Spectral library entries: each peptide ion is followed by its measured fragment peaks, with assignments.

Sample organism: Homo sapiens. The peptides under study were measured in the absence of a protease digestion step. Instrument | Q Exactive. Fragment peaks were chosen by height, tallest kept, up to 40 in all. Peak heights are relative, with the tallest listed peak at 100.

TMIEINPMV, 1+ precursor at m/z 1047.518
1) 84.0447|30 <immonium E-H2O>
2) 84.0808|78
3) 86.0964|100 <immonium L/I>
4) 101.0710|25
5) 104.0527|26 <immonium M>
6) 110.0711|60
7) 120.0805|38
8) 129.1018|99
9) 130.0646|18
10) 136.0753|45
11) 159.0908|67
12) 197.1279|24
13) 201.1047|18
14) 201.1227|12
15) 205.0996|26 <a2>
16) 212.1019|12
17) 214.1545|21
18) 215.1380|16
19) 217.1364|12
20) 225.1223|21
21) 227.1008|12
22) 228.1328|13
23) 229.0995|23
24) 233.0946|76 <b2>
25) 242.1490|18
26) 243.1323|41
27) 245.1307|12
28) 249.1257|15 <y2>
29) 285.0853|11
30) 302.1125|54
31) 339.1654|22 <EIN-H2O internal>
32) 340.1455|17
33) 344.1803|18
34) 346.1781|68 <b3>
35) 357.1755|31 <EIN internal>
36) 417.1391|39
37) 457.2072|14 <b4-H2O>
38) 475.2186|39 <b4>
39) 498.2349|18
40) 640.2704|24
Assignment confidence: 0.98

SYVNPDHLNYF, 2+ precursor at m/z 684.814
1) 98.0602|5
2) 101.0710|6
3) 110.0715|42 <immonium H>
4) 115.0866|7
5) 120.0805|47 <immonium F>
6) 127.0864|6
7) 129.1019|63
8) 136.0752|73 <immonium Y>
9) 140.0373|6
10) 143.1174|4
11) 156.0761|4
12) 159.0912|7
13) 166.0858|14 <y1>
14) 169.0966|4
15) 178.0858|6
16) 183.1487|4
17) 203.1021|5
18) 207.0983|6
19) 212.1026|4 <NP internal>
20) 214.1181|7 <VN internal>
21) 217.1332|4
22) 223.1073|100 <a2>
23) 223.1662|4
24) 225.1341|4
25) 226.1185|4
26) 226.1539|5
27) 251.1019|44 <b2>
28) 251.1493|5 <HL internal>
29) 259.1218|5
30) 309.1544|5
31) 329.1488|5 <y2>
32) 350.1396|8
33) 371.2386|5
34) 463.2294|4 <PDHL internal>
35) 549.2762|4
36) 560.2468|4
37) 577.2719|10 <PDHLN internal>
38) 693.3301|4 <y5>
39) 740.3313|5 <PDHLNY internal>
40) 905.4080|5 <y7>
Assignment confidence: 0.99

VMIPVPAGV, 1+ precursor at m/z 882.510
1) 70.0657|63 <immonium P>
2) 72.0813|21 <immonium V>
3) 74.0602|3
4) 84.0448|13
5) 84.0810|34
6) 86.0966|39 <immonium L/I>
7) 101.0708|7
8) 102.0551|4
9) 104.0527|3 <immonium M>
10) 110.0713|23
11) 115.0864|3
12) 120.0804|24
13) 129.1020|34
14) 136.0754|13
15) 141.1016|12 <PA-CO internal>
16) 155.1173|3
17) 166.0856|8
18) 169.0963|36 <PA internal>
19) 169.1326|19 <PV-CO internal>
20) 197.1277|17 <PV internal>
21) 203.1204|10 <a2>
22) 211.1428|4 <IP internal>
23) 223.1069|6
24) 226.1179|10 <PAG internal>
25) 231.1151|27 <b2>
26) 244.1279|3
27) 246.1442|6 <y3>
28) 250.1181|3
29) 256.1281|3
30) 285.1619|3
31) 296.1958|8
32) 310.2116|4 <IPV internal>
33) 325.1848|5 <y4-H2O>
34) 328.1681|7
35) 343.1964|100 <y4>
36) 365.2160|3 <PVPA internal>
37) 370.1783|3
38) 427.2373|6
39) 441.2499|5 <b4>
40) 539.3162|7 <y6>
Assignment confidence: 0.98